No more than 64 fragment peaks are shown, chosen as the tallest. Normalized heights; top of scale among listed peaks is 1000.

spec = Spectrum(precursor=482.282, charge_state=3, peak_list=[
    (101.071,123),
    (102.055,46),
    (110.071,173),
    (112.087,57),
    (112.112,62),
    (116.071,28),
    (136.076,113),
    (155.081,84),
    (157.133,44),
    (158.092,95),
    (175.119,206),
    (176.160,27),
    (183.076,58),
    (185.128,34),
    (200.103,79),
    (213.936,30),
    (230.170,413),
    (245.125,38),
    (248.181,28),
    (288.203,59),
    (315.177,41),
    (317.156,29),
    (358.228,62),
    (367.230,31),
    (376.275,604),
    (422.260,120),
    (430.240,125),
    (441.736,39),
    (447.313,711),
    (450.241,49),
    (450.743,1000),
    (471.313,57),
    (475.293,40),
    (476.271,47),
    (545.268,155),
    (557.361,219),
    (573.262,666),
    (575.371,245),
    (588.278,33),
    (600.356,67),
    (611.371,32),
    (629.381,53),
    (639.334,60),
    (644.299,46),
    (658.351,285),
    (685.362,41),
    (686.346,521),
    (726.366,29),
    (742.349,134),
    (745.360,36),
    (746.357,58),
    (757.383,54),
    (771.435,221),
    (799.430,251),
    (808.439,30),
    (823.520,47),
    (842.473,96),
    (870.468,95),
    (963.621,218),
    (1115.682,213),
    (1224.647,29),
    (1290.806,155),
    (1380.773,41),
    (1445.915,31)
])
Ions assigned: 447.313 y2, 573.262 b5, 376.275 y1, 686.346 b6, 230.170 whole tag, 658.351 a6, 799.430 b7, 575.371 y3, 771.435 a7, 557.361 y3-H2O, 545.268 a5, 101.071 immonium Q, 842.473 a8, 158.092 b3++, 870.468 b8, 112.087 immonium R-NH3, 629.381 y4-NH3, 102.055 immonium E, 315.177 b3
Possible sequences: {"ASREEILAQAK(tmt)": 0.99}
Modifications: a TMT 6/10/11-plex tag on K11
Elemental formula: C59[13C]4H110N17[15N]O20
Calculated monoisotopic mass: 1443.8248 Da
Bond coverage: 7 of 10
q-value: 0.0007
Protein match: Myosin-9 (MYH9, P35579)
Neutral mass: 1443.824 Da
Stretches of unproven order: A1-R3

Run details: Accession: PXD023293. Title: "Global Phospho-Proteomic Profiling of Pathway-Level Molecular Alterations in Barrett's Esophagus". The origin of the sample is Homo sapiens. Proteins were subjected to digestion with trypsin. What were the spectra measured on? Q Exactive HF-X. Peaks come from MaxQuant's processed lists, in which most multiply charged fragments are given as 1+.